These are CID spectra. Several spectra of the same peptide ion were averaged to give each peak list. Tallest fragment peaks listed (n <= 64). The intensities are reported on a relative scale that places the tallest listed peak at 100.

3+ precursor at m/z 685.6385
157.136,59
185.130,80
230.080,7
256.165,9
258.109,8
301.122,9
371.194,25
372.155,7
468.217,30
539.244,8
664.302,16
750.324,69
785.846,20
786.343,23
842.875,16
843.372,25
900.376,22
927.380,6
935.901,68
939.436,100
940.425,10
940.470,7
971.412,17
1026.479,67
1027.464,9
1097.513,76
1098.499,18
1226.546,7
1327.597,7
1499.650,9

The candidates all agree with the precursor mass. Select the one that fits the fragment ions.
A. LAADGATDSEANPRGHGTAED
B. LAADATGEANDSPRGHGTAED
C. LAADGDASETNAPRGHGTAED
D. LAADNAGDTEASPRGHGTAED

Choose D, LAADNAGDTEASPRGHGTAED.

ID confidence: 99%
Matched peaks: 939.436: y9; 1026.479: y10; 1097.513: y11; 1226.546: y12; 1327.597: y13; 664.302: y13 2+; 1499.650: y15; 750.324: y15 2+; 785.846: y16 2+; 842.875: y17 2+; 900.376: y18 2+; 935.901: y19 2+; 971.412: y20 2+; 185.130: b2; 256.165: b3; 371.194: b4; 927.380: y19-NH3 2+; 468.217: b5-NH3; 539.244: b6-NH3; 940.425: b10-H2O; 157.136: a2; 230.080: internal-DN; 258.109: internal-AAD; 372.155: internal-AADN; 786.343: y16 2+ 13C; 843.372: y17 2+ 13C; 1098.499: y11 13C